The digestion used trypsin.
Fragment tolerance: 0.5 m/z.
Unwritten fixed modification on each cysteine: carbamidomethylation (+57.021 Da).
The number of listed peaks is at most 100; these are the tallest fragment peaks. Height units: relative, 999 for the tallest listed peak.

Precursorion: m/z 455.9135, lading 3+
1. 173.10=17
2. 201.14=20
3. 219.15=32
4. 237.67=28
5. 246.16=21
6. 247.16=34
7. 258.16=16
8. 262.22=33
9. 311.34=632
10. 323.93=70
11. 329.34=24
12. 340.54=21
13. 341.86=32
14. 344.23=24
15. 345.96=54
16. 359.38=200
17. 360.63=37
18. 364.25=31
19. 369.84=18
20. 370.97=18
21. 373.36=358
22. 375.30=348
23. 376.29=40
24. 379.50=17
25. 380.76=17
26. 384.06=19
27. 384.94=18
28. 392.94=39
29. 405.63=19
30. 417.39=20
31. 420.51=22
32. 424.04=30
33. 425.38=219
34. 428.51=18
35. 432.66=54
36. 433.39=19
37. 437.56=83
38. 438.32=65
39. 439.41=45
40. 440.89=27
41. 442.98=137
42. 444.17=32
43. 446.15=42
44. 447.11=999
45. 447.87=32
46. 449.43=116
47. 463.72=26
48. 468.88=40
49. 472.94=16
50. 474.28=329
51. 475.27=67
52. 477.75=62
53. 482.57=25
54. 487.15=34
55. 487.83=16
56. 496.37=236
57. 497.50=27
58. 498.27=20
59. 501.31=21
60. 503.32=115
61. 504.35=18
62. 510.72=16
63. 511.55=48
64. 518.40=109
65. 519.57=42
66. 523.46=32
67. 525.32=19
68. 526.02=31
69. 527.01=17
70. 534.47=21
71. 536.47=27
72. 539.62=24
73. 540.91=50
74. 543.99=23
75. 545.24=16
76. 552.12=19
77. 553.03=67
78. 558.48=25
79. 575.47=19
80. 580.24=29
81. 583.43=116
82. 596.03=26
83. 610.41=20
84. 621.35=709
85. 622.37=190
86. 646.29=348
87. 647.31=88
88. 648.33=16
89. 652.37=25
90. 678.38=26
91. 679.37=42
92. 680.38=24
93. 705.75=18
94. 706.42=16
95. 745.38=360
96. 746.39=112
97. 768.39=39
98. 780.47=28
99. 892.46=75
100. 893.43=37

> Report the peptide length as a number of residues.
12 residues in total.

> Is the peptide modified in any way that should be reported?
No modifications to list.

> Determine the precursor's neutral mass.
1364.719 Da. Working: subtract the proton mass 1.00728 from the m/z, then multiply by 3.

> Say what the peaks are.
y2 (262.22) | y3 (375.30) | y4 (474.28) | y5 (621.35) | y5++ (311.34) | y10++ (583.43) | b2 (201.14) | b6 (646.29) | b7 (745.38) | b7++ (373.36) | b8 (892.46) | b8++ (447.11) | b9++ (496.37) | a5 (503.32) | y3 M+1 (376.29) | y4 M+1 (475.27) | y5 M+1 (622.37) | b6 M+1 (647.31) | b7 M+1 (746.39) | b8 M+1 (893.43)

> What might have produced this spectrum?
SLKSDDVFVLDK
Chance of being right: 99%
Other possibilities: none in contention